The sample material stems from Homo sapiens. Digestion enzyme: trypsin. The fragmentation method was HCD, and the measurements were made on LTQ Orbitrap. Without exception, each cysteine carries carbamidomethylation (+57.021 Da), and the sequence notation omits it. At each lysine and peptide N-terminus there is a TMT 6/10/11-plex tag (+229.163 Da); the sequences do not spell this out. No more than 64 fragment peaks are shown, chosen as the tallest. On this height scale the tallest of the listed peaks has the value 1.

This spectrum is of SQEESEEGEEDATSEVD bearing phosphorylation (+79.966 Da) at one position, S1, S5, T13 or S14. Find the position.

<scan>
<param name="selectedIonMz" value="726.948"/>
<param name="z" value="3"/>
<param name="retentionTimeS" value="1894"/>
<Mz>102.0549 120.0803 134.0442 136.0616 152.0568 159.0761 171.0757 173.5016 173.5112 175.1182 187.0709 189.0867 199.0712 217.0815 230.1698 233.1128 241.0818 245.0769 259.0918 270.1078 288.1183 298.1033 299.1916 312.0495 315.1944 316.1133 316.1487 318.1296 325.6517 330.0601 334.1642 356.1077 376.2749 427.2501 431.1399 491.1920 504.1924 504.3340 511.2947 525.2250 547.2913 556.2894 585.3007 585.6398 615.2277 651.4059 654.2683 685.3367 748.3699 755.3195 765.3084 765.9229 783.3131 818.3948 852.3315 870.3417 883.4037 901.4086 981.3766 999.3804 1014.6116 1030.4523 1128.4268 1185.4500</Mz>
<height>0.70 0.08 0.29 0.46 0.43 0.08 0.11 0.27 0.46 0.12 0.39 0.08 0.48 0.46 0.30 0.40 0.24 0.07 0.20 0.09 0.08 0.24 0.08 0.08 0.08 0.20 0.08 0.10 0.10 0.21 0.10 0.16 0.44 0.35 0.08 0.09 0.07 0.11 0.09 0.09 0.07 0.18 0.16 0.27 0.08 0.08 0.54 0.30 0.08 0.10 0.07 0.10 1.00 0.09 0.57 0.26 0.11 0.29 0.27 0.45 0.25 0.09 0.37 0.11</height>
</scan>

When tested against b_2 at 525.2250, b_3 at 654.2683 and b_4 at 783.3131, the placement at S1 holds and the placement at S5 does not. Supporting ion data: b_3 at 654.2683, b_4 at 783.3131 and b_6 at 999.3804. Fit: S1, not T13. The assignment to S1 agrees with b_3 at 654.2683, b_4 at 783.3131 and b_6 at 999.3804, while the assignment to S14 does not. S1 is the site: S[+79.9663]QEESEEGEEDATSEVD.

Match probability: 0.99
Interpreted peaks: 783.31 (b_4), 102.05 (immonium E), 852.33 (b_5-H2O), 654.27 (b_3), 999.38 (b_6), 233.11 (y_2), 1128.43 (b_7), 427.25 (b_2-H3PO4), 230.17 (whole tag), 685.34 (b_4-H3PO4), 901.41 (b_6-H3PO4), 134.04 (y_1), 981.38 (b_6-H2O), 870.34 (b_5), 298.10 (EEG-H2O internal), 316.11 (EEG internal), 556.29 (b_3-H3PO4), 1185.45 (b_8), 318.13 (TSE internal), 755.32 (a_4), 1030.45 (b_7-H3PO4), 270.11 (DAT-H2O internal), 525.23 (b_2), 431.14 (GEED internal), 288.12 (DAT internal), 316.15 (SEV internal), 765.31 (b_4-H2O)